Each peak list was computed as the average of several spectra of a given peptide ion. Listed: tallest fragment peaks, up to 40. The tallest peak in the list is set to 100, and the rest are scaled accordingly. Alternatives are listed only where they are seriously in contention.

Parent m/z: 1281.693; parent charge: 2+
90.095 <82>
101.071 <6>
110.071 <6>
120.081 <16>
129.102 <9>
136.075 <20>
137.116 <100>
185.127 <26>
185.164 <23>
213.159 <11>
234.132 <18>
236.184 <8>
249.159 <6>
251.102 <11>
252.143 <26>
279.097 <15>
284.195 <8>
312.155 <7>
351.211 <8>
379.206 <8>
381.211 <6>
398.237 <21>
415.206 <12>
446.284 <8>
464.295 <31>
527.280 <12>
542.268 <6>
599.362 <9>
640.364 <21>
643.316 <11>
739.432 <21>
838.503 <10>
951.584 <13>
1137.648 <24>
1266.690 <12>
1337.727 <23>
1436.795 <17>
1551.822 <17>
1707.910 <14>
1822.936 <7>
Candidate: LVK(+8)DYLDGVDVAEGELVVLENVR(+10) (confident)
Modified residues: a heavy SILAC label on K3 and a heavy SILAC label on R23
Molecular formula: C101[13C]12H186N22[15N]6O38
Calculated mass: 2561.3708 Da
Matched intensity: 60%
From protein: Phosphoglycerate kinase (pgk, P0A799)
Location: 91-113
Species: Escherichia coli
Fragment ions: 136.075 = immonium Y, 185.127 = y1, 185.164 = a2, 213.159 = b2, 236.184 = int VK(+8), 251.102 = int DY-CO, 252.143 = int K(+8)D, 279.097 = int DY, 284.195 = y2, 351.211 = int VK(+8)D, 381.211 = y3-NH3, 398.237 = y3, 415.206 = int K(+8)DY, 446.284 = b4-H2O, 464.295 = b4, 527.280 = y4, 640.364 = y5, 739.432 = y6, 838.503 = y7, 951.584 = y8, 1137.648 = y10, 1266.690 = y11, 1337.727 = y12, 1436.795 = y13, 1551.822 = y14, 1707.910 = y16, 1822.936 = y17

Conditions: Sample organism: Escherichia coli. Precursor fragmentation: HCD.